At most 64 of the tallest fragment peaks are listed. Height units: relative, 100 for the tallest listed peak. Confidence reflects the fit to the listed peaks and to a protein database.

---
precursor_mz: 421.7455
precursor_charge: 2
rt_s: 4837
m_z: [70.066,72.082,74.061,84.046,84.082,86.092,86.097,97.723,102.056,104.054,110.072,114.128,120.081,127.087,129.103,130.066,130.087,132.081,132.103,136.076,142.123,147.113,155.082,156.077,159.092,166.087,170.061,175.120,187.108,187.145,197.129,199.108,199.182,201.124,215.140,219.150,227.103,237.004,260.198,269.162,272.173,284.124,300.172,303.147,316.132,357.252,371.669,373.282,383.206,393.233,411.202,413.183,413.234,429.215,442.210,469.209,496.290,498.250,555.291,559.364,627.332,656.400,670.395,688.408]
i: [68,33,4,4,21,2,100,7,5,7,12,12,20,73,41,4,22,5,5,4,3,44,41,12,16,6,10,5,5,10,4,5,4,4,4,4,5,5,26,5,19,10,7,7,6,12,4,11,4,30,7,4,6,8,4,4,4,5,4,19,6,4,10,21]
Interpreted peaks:
* 147.113 = y1 +K
* 260.198 = y2 +L
* 373.282 = y3 +I
* 559.364 = y4 +W
* 688.408 = y5 +E
* 393.233 = y6 2+ +P
* 155.082 = b2 +GP
* 284.124 = b3 +E
* 129.103 = y1-H2O
* 130.087 = y1-NH3
* 670.395 = y5-H2O
* 127.087 = a2
* 413.234 = precursor-NH3 2+
* 199.108 = internal PE-CO
* 227.103 = internal PE
* 300.172 = internal WI
* 316.132 = internal EW
* 411.202 = internal EWI-H2O
* 413.183 = internal PEW
* 429.215 = internal EWI
* 70.066 = imm. P
* 84.046 = imm. E-H2O
* 84.082 = imm. K-NH3
* 86.097 = imm. L/I
* 102.056 = imm. E
* 159.092 = imm. W
Candidate: GPEWILK, probability 0.99
Chemical formula: C41H63N9O10
Theoretical neutral mass: 841.4698 Da
Intensity explained: 69%
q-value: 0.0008
Residues whose order the peaks leave open: none

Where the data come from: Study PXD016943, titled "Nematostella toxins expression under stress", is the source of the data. This one is from Nematostella vectensis. Experimental condition: material: whole polyps (3 females pooled); strain: North Carolina population; treatment: control (20 °C, normal conditions). Digestion: trypsin. Data were collected with HCD fragmentation on Q Exactive.